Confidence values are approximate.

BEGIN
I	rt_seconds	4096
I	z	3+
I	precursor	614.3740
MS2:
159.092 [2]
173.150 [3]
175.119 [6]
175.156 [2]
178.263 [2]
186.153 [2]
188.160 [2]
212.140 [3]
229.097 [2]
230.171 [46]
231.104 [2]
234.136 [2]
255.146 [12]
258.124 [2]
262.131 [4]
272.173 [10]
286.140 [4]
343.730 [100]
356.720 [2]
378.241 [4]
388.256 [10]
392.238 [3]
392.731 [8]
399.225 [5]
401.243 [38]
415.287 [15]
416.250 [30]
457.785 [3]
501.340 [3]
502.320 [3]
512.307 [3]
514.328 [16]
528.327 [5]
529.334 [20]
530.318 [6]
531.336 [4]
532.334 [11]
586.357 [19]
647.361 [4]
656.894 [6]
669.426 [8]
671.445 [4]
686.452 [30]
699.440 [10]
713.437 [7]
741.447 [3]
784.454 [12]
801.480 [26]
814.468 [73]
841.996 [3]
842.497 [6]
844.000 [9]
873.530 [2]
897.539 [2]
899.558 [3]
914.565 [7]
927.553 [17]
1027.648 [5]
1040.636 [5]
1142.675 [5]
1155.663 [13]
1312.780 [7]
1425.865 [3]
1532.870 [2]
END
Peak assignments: Imm-W = 159.092, y1 = 175.119, tag ion = 230.171, y2-NH3 = 255.146, y2 = 272.173, internal-GLD = 286.140, y4²⁺ = 343.730, a1 = 388.256, y5-NH3²⁺ = 392.731, internal-IGLD = 399.225, y5²⁺ = 401.243, internal-GK[TMT6plex] = 415.287, b1 = 416.250, y6²⁺ = 457.785, a2 = 501.340, y7²⁺ = 514.328, b2 = 529.334, internal-N[Deamidated]GK[TMT6plex] = 530.318, b3 = 586.357, y10²⁺ = 656.894, y4-NH3 = 669.426, a4 = 671.445, y4 = 686.452, b4 = 699.440, y11²⁺ = 713.437, y5-NH3 = 784.454, y5 = 801.480, b5 = 814.468, y6-NH3 = 897.539, a6 = 899.558, y6 = 914.565, b6 = 927.553, y7 = 1027.648, b7 = 1040.636, y8 = 1142.675, b8 = 1155.663, y10 = 1312.780, y11 = 1425.865
First choice: [TMT6plex]-WIGLDLIN[Deamidated]GK[TMT6plex]PR (0.99)
Mods: a TMT 6/10/11-plex tag on the N-terminus, deamidation on N8 and a TMT 6/10/11-plex tag on K10
Formula: C80[13C]8H143N19[15N]2O21
Backbone bonds with an ion: 10 of 11
Source protein: T-complex protein 1 subunit alpha (TCP1, P18279)
Taxon: Cricetulus griseus
Precursor neutral mass: 1840.100 Da
Order not fixed by the main ion series: G9-K10

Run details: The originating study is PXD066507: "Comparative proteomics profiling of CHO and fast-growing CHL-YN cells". The analysed material came from Cricetulus griseus. Sample conditions: tmt channels: CHO-K1-IgG cells, CHL-YN-IgG cells, lung tissue (triplicates); fraction: 24. The digest was prepared with trypsin. For these measurements the instrument was Orbitrap Fusion Lumos and fragmentation was done by HCD.